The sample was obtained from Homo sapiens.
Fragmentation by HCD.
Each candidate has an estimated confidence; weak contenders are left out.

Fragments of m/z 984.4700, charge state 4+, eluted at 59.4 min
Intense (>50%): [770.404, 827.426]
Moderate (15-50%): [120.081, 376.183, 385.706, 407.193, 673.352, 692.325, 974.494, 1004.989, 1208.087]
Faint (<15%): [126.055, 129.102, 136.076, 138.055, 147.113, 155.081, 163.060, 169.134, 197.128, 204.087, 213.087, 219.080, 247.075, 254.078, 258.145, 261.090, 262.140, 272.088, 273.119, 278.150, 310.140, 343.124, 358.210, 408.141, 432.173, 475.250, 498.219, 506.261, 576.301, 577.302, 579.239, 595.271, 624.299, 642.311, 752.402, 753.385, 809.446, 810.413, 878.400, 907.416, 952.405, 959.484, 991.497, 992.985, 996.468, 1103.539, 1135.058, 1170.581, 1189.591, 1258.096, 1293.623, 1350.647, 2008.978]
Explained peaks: 147.11 (y1), 262.14 (y2), 376.18 (y3), 475.25 (y4), 576.30 (y5), 673.35 (y6), 770.40 (y7), 385.71 (y7^2+), 827.43 (y8), 974.49 (y9), 1103.54 (y10), 432.17 (b5), 579.24 (b6), 692.33 (b7), 2008.98 (b18), 1004.99 (b18^2+), 1208.09 (b22^2+), 1350.65 (b25^2+), 129.10 (y1-H2O), 752.40 (y7-H2O), 753.39 (y7-NH3), 272.09 (b3-H2O), 343.12 (b4-H2O), 996.47 (b18-NH3^2+), 155.08 (int PG), 213.09 (int PD), 219.08 (int DM-CO), 247.08 (int DM), 261.09 (int ME), 310.14 (int PPD), 407.19 (int PPPD), 498.22 (int PDVAD), 506.26 (int PPPDV), 577.30 (int PPPDVA), 595.27 (int PPDVAD), 624.30 (int PPTVND), 120.08 (Imm-F), 136.08 (Imm-Y)
Top candidate: DSSAAFLQGLWQHYHPGLPPPDVADMEFGPPTVNDK with an M+1 precursor (probable, 90%)
Molecular formula: C179H257N45O54S
Backbone bonds with an ion: 16 of 35
Protein match: Multiple inositol polyphosphate phosphatase 1 (MINPP1, Q9UNW1)
Protein positions: 189-224
Organism: Homo sapiens
Residues whose order the peaks leave open: D1-A5, Q8-L18, P19-D22, V23-D25